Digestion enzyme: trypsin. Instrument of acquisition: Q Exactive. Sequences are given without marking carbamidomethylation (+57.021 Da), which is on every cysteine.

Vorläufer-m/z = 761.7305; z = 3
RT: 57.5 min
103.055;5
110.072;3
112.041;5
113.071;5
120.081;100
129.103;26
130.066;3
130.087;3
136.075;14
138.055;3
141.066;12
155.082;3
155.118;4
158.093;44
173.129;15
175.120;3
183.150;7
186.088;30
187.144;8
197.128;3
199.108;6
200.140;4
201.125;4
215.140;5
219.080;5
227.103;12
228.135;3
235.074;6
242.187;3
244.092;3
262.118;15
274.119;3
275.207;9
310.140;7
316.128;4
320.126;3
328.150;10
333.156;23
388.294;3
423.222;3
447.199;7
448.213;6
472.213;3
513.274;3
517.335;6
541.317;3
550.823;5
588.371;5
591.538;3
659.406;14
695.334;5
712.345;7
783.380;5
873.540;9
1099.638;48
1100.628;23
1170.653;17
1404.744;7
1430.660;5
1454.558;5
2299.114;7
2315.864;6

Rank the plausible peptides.
- NAFNITAM[Oxidation]SFAPETIAAEIKK (prob. 99%)

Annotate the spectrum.
275.207 = y2 +KK; 388.294 = y3 +I; 517.335 = y4 +E; 588.371 = y5 +A; 659.406 = y6 +A; 873.540 = y8 +TI; 1099.638 = y10 +PE; 186.088 = b2 +NA; 333.156 = b3 +F; 447.199 = b4 +N; 129.103 = y1-H2O; 130.087 = y1-NH3; 541.317 = y10-H2O^2+; 316.128 = b3-NH3; 158.093 = a2; 187.144 = internal IT-CO; 197.128 = internal IT-H2O; 199.108 = internal PE-CO; 200.140 = internal NI-CO; 215.140 = internal IT; 219.080 = internal AM[Oxidation]; 227.103 = internal PE; 228.135 = internal NI; 235.074 = internal M[Oxidation]S; 242.187 = internal IK; 262.118 = internal FN; 310.140 = internal PET-H2O; 320.126 = internal TAM[Oxidation]; 328.150 = internal PET; 120.081 = imm F